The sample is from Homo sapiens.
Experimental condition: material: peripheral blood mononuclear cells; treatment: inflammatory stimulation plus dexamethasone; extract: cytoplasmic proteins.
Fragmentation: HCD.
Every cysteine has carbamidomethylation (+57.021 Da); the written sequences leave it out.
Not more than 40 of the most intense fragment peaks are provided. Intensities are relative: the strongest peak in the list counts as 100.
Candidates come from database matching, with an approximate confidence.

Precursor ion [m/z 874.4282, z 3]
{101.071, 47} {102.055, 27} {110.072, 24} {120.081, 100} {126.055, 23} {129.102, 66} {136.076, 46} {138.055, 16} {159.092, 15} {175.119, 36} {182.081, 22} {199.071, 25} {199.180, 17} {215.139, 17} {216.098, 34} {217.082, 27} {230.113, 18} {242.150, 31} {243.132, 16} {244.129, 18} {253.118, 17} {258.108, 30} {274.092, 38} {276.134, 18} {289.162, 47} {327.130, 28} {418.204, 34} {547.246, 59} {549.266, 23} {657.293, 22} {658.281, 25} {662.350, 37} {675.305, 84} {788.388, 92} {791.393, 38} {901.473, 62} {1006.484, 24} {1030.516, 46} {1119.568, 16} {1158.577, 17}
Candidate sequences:
1) KDFSALESQLQDTQELLQEENR, 0.99
Molecular formula: C110H177N31O43
Calculated monoisotopic mass: 2620.2617 Da
Mass error: +0.4 ppm
Source protein: Myosin-9 (MYH9, P35579)
Protein positions: 1301-1322
Protein's organism: Homo sapiens
Peak assignments:
{101.071, 47}(imm. Q) {102.055, 27}(imm. E) {110.072, 24}(?) {120.081, 100}(imm. F) {126.055, 23}(?) {129.102, 66}(?) {136.076, 46}(?) {138.055, 16}(?) {159.092, 15}(?) {175.119, 36}(y1) {182.081, 22}(?) {199.071, 25}(int. ES-H2O) {199.180, 17}(?) {215.139, 17}(int. LE-CO) {216.098, 34}(int. SQ) {217.082, 27}(int. ES) {230.113, 18}(int. TQ) {242.150, 31}(int. QL) {243.132, 16}(int. LE) {244.129, 18}(b2) {253.118, 17}(?) {258.108, 30}(int. QE) {274.092, 38}(?) {276.134, 18}(?) {289.162, 47}(y2) {327.130, 28}(?) {418.204, 34}(y3) {547.246, 59}(y4) {549.266, 23}(b5) {657.293, 22}(y5-H2O) {658.281, 25}(y5-NH3) {662.350, 37}(b6) {675.305, 84}(y5) {788.388, 92}(y6) {791.393, 38}(b7) {901.473, 62}(y7) {1006.484, 24}(b9) {1030.516, 46}(y8) {1119.568, 16}(b10) {1158.577, 17}(y9)